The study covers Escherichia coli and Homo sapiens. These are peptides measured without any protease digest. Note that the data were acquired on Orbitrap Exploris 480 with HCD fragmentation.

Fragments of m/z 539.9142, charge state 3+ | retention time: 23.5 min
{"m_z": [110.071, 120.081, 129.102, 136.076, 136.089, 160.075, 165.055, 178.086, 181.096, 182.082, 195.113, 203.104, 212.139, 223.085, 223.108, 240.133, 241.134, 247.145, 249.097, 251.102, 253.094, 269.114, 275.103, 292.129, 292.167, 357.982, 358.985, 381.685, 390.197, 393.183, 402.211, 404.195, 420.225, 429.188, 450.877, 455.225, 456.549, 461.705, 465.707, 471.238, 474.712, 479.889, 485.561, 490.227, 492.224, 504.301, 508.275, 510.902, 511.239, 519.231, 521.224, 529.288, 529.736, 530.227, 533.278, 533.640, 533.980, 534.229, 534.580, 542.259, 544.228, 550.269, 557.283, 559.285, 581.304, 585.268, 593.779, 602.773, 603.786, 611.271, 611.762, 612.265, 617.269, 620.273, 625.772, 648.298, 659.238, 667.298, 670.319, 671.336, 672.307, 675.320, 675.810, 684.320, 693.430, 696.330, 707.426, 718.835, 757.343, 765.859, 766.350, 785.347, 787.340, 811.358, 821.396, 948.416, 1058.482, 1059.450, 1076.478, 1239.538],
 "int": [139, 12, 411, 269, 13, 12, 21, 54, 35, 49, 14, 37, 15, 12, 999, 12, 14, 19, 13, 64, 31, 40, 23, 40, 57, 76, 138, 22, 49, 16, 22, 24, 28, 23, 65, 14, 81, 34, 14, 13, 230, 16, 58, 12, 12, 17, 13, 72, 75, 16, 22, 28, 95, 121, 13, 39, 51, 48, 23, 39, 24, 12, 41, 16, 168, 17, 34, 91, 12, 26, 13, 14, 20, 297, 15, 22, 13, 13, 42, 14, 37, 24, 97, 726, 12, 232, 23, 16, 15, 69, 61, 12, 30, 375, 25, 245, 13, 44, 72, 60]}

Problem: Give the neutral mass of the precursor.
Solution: Subtract 1.00728 from the m/z and multiply the result by 3: 1616.721 Da.

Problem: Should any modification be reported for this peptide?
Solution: No, none.

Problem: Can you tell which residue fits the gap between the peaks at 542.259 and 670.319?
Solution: With a residue mass of 128.059, glutamine (Q) matches the gap of 128.060.

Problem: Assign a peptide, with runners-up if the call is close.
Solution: SYKYQHDDGRVSY
Conf.: high, 99%
Lower-ranked matches: n/a

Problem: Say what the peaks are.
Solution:
| m/z | ion |
|---|---|
| 223.108 | a2+ |
| 684.320 | y11++ |
| 811.358 | y7+ |
| 620.273 | y10++ |
| 136.076 | imm Y |
| 948.416 | y8+ |
| 696.330 | y6+ |
| 474.712 | y8++ |
| 581.304 | y5+ |
| 110.071 | imm H |
| 530.227 | y9-NH3++ |
| 675.810 | y11-NH3++ |
| 529.736 | y9-H2O++ |
| 456.549 | y11+++ |
| 511.239 | y12+++ M+1 |
| 510.902 | y12+++ |
| 1076.478 | y9+ |
| 765.859 | y12++ |
| 251.102 | b2+ |
| 1239.538 | y10+ |
| 292.167 | int(YK) |
| 182.082 | y1+ |
| 1059.450 | y9-NH3+ |
| 670.319 | b5+ |
| 557.283 | int(KYQH) |
| 292.129 | int(YQ) |
| 269.114 | y2+ |
| 542.259 | b4+ |
| 181.096 | b3-H2O++ |
| 461.705 | b7++ |
| 253.094 | int(HD) |
| 420.225 | int(KYQ) |
| 611.271 | y10-H2O++ |
| 675.320 | b11++ |
| 404.195 | b6++ |
| 429.188 | int(YQH) |
| 617.269 | b10-NH3++ |
| 718.835 | b12++ |
| 757.343 | y12-NH3++ |
| 612.265 | y10-NH3++ M+1 |
| 465.707 | y8-H2O++ |
| 455.225 | int(YKY) |
| 611.762 | y10-NH3++ |